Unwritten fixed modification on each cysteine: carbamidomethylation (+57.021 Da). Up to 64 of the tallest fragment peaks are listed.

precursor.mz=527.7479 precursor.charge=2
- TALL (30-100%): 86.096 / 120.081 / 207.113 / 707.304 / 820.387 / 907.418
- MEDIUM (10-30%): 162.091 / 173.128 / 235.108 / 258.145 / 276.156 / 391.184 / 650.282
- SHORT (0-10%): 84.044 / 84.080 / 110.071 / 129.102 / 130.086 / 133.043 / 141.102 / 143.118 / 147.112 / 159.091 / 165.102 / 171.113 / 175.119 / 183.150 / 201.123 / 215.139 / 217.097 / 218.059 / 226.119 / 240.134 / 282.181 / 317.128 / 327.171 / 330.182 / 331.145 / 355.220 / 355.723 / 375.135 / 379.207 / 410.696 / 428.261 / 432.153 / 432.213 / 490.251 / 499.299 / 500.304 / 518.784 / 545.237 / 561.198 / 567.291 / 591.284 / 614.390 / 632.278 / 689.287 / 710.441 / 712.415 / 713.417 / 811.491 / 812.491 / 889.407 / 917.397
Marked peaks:
imm(E-H2O) 84.044
imm(K-NH3) 84.080
imm(L/I) 86.096
imm(F) 120.081
y1-H2O 129.102
y1-NH3 130.086
imm(C(cam)) 133.043
internal LG-CO 143.118
y1 147.112
internal LG 171.113
internal SL-CO 173.128
internal SL 201.123
a2 207.113
b2-H2O 217.097
internal GC 218.059
b2 235.108
y2-H2O 258.145
y2 276.156
y5-NH3 2+ 317.128
b3-H2O 330.182
internal LGC 331.145
internal CVD 375.135
y3 391.184
y7 2+ 410.696
internal GCVD 432.153
y4 490.251
y5 650.282
y6-H2O 689.287
y6 707.304
y7 820.387
y8-H2O 889.407
y8 907.418
Possible identities:
- FSLGCVDEK (confidence 0.50)
- FSIGCVDEK (confidence 0.50)
These differ only by I and L, which have the same mass.
Measured neutral mass: 1053.481 Da

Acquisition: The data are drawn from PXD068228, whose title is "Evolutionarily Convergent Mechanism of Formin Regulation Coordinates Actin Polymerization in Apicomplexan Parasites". This sample is of Toxoplasma gondii ME49 origin. The study asks how formin 1 (FRM1) in Toxoplasma gondii is positioned at the parasite apex and regulated during the switch from intracellular replication to motility. Proteins bound to beads, likely co-purifying with FRM1, were identified by mass spectrometry; this revealed a complex with a protein methyltransferase. Enzymatic digestion was performed using trypsin. Mass spectrometer used: Orbitrap Eclipse.